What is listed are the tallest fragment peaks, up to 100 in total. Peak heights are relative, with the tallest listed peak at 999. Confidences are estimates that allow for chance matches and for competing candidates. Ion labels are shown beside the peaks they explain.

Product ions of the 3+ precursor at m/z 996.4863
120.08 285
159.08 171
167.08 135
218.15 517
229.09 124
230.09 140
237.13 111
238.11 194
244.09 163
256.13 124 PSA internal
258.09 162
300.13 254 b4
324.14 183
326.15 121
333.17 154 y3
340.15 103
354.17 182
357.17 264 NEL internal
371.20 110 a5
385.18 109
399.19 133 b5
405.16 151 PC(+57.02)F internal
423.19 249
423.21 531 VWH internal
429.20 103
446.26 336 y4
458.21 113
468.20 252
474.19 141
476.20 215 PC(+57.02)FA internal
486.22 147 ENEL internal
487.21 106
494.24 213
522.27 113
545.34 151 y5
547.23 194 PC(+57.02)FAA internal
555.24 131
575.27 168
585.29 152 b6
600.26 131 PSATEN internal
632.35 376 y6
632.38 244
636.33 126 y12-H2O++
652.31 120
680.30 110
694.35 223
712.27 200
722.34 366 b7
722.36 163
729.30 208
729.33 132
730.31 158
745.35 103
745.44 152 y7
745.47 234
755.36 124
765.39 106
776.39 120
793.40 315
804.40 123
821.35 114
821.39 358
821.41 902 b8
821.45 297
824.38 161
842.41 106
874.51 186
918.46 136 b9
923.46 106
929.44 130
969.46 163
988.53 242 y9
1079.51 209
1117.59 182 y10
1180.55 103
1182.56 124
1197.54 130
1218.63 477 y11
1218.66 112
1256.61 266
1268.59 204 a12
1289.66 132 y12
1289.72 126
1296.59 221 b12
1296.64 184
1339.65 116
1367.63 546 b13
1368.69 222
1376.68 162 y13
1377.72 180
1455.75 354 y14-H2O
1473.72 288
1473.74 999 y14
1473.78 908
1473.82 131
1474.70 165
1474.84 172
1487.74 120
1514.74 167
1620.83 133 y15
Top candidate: GGNAVWHVPC(+57.02)FAAFPSATENELSVLDAK - very strong
PTMs: carbamidomethylation on C10
Molecular formula: C134H199N35O41S
Monoisotopic mass: 2986.4283 Da
Mass error: +2.9 ppm
Explained intensity: 42%
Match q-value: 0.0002
Taxon: Helicobacter pylori

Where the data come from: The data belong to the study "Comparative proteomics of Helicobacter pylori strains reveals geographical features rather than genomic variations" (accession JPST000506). Protease for the digest: trypsin.